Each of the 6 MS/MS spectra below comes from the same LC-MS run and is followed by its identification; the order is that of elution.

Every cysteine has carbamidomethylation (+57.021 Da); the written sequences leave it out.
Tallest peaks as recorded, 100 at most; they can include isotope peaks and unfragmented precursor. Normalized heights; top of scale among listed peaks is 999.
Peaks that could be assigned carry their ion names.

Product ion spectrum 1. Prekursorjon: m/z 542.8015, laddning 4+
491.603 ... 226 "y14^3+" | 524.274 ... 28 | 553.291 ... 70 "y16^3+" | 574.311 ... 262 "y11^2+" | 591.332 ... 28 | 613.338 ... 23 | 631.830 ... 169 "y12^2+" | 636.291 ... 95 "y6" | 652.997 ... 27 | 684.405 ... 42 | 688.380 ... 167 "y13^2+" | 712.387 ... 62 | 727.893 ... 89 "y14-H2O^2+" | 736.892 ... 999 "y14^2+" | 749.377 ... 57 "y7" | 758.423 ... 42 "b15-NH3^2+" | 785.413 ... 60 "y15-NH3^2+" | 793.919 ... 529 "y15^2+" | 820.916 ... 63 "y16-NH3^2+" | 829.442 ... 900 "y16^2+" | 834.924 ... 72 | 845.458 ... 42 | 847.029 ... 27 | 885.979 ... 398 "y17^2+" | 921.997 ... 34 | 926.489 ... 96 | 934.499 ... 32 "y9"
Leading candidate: VINALANPIDGRGKISASESR
Probability: 99%
Next best: none in contention
PTMs: none; Calculated mass: 2167.1709 Da; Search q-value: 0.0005

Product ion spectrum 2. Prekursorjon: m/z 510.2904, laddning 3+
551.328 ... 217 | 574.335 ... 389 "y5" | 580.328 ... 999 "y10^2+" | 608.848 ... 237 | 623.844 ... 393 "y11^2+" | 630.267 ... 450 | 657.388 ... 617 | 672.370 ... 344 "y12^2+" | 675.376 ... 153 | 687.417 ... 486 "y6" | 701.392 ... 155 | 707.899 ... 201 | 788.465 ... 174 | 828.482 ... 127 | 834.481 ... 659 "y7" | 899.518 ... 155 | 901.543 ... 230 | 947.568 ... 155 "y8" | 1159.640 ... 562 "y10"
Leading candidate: GKPSPDIFLEAAKR
Probability: 99%
Next best: none in contention
PTMs: none; Calculated mass: 1527.8409 Da; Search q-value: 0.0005

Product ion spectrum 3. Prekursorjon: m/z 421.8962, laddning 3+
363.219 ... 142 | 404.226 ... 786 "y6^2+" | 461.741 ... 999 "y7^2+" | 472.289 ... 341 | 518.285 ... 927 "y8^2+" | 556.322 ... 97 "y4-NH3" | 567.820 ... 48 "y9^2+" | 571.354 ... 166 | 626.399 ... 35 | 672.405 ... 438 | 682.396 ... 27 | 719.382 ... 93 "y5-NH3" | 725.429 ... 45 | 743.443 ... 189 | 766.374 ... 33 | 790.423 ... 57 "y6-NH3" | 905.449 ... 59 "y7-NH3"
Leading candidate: EVLDAYLRER
Probability: 90%
Next best: none in contention
PTMs: none; Calculated mass: 1262.6619 Da; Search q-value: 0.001

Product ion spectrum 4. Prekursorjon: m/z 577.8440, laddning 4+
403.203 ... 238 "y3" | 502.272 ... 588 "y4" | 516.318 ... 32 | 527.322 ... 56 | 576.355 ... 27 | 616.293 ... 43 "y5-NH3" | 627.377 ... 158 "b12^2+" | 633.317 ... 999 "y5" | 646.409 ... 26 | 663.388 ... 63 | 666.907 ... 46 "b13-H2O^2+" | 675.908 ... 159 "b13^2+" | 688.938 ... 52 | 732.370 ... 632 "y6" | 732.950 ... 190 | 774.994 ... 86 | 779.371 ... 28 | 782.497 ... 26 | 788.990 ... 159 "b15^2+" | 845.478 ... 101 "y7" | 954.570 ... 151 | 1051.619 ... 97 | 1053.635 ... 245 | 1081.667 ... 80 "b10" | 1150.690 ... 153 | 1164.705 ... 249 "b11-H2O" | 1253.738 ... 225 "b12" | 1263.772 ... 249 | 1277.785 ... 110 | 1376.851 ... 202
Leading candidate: TVVSDKKPLITAPLIVMVNNR
Probability: 90%
Next best: none in contention
PTMs: none; Calculated mass: 2307.3348 Da; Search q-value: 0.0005

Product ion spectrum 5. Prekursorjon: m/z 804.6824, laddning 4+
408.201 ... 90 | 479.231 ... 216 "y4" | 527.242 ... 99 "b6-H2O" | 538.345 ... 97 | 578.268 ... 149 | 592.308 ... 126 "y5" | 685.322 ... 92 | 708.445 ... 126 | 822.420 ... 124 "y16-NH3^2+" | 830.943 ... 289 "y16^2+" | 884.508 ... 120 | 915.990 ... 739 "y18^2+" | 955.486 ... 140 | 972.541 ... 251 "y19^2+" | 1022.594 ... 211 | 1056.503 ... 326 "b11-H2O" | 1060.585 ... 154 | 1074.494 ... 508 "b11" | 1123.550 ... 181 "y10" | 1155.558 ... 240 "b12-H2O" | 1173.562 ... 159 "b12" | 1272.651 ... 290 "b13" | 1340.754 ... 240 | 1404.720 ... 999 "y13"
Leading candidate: LADGSTIEADTVVIGIGAKPAIGPFETLAM[+15.9949]NK
Probability: 90%
Next best: none in contention
PTMs: oxidation on M30; Calculated mass: 3214.6795 Da; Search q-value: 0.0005

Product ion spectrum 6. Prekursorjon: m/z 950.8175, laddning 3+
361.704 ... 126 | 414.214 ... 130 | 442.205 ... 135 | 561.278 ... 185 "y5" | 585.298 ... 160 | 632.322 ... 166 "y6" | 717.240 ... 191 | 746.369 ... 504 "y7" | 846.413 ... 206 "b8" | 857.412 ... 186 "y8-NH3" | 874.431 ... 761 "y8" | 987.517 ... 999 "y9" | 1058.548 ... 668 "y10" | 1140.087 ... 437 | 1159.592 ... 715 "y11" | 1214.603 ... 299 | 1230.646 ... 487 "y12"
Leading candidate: DISSGLSWNKLGSQFATAIQNASETPK
Probability: 90%
Next best: none in contention
PTMs: none; Calculated mass: 2849.4196 Da; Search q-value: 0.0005

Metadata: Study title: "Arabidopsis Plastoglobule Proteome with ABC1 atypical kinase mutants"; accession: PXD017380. Sample species: Arabidopsis thaliana. Experimental condition: strain: Col-0; time: 2.5 weeks growth; medium: soil, 16 hour photoperiod. Cleaved with trypsin. For these measurements the instrument was Q Exactive.